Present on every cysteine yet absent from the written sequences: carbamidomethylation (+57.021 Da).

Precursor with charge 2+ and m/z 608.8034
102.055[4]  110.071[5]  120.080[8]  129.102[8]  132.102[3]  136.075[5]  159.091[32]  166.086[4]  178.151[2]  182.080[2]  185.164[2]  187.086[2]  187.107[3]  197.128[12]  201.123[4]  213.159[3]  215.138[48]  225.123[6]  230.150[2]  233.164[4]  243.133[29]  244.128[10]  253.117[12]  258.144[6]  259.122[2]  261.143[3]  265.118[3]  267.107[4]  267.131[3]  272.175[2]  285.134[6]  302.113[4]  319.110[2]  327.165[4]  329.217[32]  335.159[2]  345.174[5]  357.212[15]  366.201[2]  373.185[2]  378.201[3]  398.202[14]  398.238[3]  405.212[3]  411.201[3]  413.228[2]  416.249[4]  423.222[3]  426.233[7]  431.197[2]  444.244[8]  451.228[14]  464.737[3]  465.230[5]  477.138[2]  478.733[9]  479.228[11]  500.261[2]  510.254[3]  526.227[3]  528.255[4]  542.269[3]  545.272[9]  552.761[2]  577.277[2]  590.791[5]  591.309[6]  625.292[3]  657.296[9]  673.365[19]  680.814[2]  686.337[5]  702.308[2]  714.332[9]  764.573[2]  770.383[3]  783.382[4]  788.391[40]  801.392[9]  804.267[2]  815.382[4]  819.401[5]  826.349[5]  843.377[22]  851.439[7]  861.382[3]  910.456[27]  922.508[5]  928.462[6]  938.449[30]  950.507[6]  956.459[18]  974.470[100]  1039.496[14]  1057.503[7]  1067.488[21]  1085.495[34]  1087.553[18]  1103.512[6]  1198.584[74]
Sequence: ELWDKFHEL [confident, 99%]
Mods: none
Chemical formula: C58H81N13O16
Mass error: -0.1 ppm
Share of listed intensity explained: 55%
Bonds covered: 8 of 8
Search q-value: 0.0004
From protein: T-box transcription factor TBX20 (TBX20, Q9UMR3)
Neutral mass: 1215.592 Da
Ion assignments:
974.470 → y7
215.138 → a2
788.391 → y6
1085.495 → b8
159.091 → Imm-W
938.449 → b7-H2O
243.133 → b2
1067.488 → b8-H2O
673.365 → y5
956.459 → b7
1087.553 → y8
398.202 → y3
479.228 → y7-NH3 2+
244.128 → DK internal
801.392 → b6-H2O
478.733 → b7 2+
545.272 → y4
120.080 → Imm-F
1057.503 → a8
285.134 → FH internal
928.462 → a7
225.123 → b2-H2O
110.071 → Imm-H
819.401 → b6
267.107 → HE internal
528.255 → DKFH internal
102.055 → a1
302.113 → WD internal
770.383 → y6-H2O
411.201 → b3-H2O
132.102 → y1
261.143 → y2
542.269 → KFHE internal
526.227 → b4-H2O
577.277 → WDKF internal
413.228 → KFH internal

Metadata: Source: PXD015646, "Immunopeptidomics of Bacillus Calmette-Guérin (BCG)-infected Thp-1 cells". Experimental condition: organism: Homo sapiens infected with Mycobacterium bovis BCG; strain: THP-1; material: macrophage-like cells (PMA-differentiated); treatment: infection with BCG-GFP; extract: HLA class I-bound peptides (W6/32 immunoprecipitation); fraction: pooled odd HPLC fractions. Prep note: protease digestion skipped. Instrument | Orbitrap Fusion Lumos.